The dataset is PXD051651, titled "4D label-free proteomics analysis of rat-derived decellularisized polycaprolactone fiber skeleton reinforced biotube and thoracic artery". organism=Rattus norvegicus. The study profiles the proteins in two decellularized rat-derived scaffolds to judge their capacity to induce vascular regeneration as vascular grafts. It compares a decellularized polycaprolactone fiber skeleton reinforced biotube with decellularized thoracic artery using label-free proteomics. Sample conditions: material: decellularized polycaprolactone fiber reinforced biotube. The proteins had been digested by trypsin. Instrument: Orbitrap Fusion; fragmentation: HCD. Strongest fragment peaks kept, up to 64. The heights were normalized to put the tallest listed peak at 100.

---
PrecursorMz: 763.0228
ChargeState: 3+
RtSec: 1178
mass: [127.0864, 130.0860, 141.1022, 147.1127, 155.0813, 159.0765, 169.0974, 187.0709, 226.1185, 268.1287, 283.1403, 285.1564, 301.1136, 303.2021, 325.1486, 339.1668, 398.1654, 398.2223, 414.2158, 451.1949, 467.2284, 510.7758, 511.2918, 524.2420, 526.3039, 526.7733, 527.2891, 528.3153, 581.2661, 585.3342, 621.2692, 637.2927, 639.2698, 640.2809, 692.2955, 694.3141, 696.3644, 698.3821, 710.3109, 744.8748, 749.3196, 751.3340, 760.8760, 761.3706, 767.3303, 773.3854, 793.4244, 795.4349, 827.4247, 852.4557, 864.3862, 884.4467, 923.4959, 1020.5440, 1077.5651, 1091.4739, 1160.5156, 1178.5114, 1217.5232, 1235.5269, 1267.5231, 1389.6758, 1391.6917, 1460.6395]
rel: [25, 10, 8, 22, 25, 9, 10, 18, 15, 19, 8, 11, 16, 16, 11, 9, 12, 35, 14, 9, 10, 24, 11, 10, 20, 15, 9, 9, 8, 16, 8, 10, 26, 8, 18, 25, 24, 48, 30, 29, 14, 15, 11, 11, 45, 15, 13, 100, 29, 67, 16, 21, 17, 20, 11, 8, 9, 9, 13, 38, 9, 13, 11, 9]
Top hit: GEGGPP[+15.9949]GAAGP[+15.9949]P[+15.9949]GGSGP[+15.9949]AGPP[+15.9949]GPQGVK
Confidence: medium, 75%
Other contenders: none found
Observed mass: 2286.047 Da
Fragment ions: [(795.4349, "y8"), (852.4557, "y9"), (698.3821, "y7"), (767.3303, "b10"), (398.2223, "y8^2"), (710.3109, "b9"), (639.2698, "b8"), (155.0813, "int GP"), (127.0864, "int GP-CO"), (147.1127, "y1"), (268.1287, "int GPP[+15.9949]"), (692.2955, "b9-H2O"), (187.0709, "b2"), (923.4959, "y10"), (303.2021, "y3"), (301.1136, "b4"), (585.3342, "y6"), (226.1185, "int PQ"), (749.3196, "b10-H2O"), (1389.6758, "y16-H2O"), (398.1654, "b5"), (511.2918, "y5-NH3"), (761.3706, "y17^2 isotope"), (285.1564, "int QGV"), (325.1486, "int GGPP[+15.9949]"), (760.8760, "y17^2"), (130.0860, "y1-NH3"), (339.1668, "int PP[+15.9949]GA"), (159.0765, "a2"), (528.3153, "y5"), (283.1403, "int GPQ")]